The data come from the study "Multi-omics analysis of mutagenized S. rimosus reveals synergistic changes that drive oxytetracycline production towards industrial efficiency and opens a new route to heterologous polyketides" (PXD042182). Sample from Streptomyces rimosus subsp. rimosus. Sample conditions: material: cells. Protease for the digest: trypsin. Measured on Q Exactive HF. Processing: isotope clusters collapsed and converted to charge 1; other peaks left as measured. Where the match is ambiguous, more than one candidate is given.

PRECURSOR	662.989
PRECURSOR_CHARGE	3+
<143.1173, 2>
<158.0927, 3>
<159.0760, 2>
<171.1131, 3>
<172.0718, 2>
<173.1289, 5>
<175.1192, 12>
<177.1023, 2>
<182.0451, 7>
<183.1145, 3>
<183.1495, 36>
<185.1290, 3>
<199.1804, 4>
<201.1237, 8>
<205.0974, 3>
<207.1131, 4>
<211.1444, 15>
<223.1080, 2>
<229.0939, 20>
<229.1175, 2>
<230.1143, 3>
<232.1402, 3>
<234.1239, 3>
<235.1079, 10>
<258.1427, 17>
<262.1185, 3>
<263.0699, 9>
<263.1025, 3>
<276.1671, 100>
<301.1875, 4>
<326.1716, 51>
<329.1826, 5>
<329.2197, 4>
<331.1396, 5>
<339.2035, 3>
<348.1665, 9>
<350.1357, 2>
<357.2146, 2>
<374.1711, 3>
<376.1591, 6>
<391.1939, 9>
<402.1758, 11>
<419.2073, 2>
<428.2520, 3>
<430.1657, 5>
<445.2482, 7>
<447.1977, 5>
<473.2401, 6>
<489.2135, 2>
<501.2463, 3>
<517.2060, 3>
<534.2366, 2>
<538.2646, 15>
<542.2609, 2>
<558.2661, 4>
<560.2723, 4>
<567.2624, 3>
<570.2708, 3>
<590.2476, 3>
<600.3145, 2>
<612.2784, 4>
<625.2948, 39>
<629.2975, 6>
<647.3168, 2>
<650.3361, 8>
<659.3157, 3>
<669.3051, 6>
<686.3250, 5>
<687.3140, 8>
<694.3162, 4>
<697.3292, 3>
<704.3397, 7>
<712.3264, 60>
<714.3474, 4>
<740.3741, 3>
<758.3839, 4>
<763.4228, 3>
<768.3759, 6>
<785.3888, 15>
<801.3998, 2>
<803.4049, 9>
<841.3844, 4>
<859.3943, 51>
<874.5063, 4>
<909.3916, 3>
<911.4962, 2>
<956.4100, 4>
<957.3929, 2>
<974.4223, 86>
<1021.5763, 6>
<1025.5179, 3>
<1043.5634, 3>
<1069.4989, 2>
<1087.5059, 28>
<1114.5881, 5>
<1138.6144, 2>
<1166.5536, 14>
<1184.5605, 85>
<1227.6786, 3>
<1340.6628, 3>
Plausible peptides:
1. GGNFASLGVPLDFSSFDTR (0.99)
Modified residues: none
Calculated mass: 1985.9483 Da
Share of listed intensity explained: 81%
Backbone bonds with an ion: 16 of 18
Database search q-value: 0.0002
From protein: Pentachlorophenol 4-monooxygenase (pcpB4, A0ABY3YST9)
Position in protein: 72-90
Matched peaks: [(276.1671, "y2"), (974.4223, "y8"), (1184.5605, "y10"), (712.3264, "y6"), (859.3943, "y7"), (326.1716, "int PLD"), (625.2948, "y5"), (183.1495, "int PL-CO"), (1087.5059, "y9"), (229.0939, "b3"), (258.1427, "int SLG"), (785.3888, "b9-H2O"), (211.1444, "int PL"), (538.2646, "y4"), (1166.5536, "y10-H2O"), (175.1192, "y1"), (235.1079, "int FS"), (348.1665, "a4"), (391.1939, "y3"), (803.4049, "b9"), (687.3140, "b8-NH3"), (201.1237, "int SL"), (704.3397, "b8"), (473.2401, "int PLDF"), (376.1591, "b4"), (173.1289, "int SL-CO"), (447.1977, "b5"), (686.3250, "b8-H2O"), (329.1826, "int ASLG"), (956.4100, "y8-H2O"), (207.1131, "int FS-CO"), (841.3844, "y7-H2O"), (694.3162, "y6-H2O"), (560.2723, "int PLDFS"), (171.1131, "int LG"), (263.1025, "int DF"), (262.1185, "int NF"), (234.1239, "int NF-CO"), (158.0927, "y1-NH3"), (374.1711, "y3-NH3"), (517.2060, "b6-NH3"), (183.1145, "int SL-H2O"), (647.3168, "b7"), (172.0718, "int GN"), (357.2146, "int SLGV"), (229.1175, "int LD"), (957.3929, "y8-NH3"), (419.2073, "a5"), (350.1357, "int DFS"), (1069.4989, "y9-H2O"), (159.0760, "int AS"), (143.1173, "int LG-CO"), (534.2366, "b6")]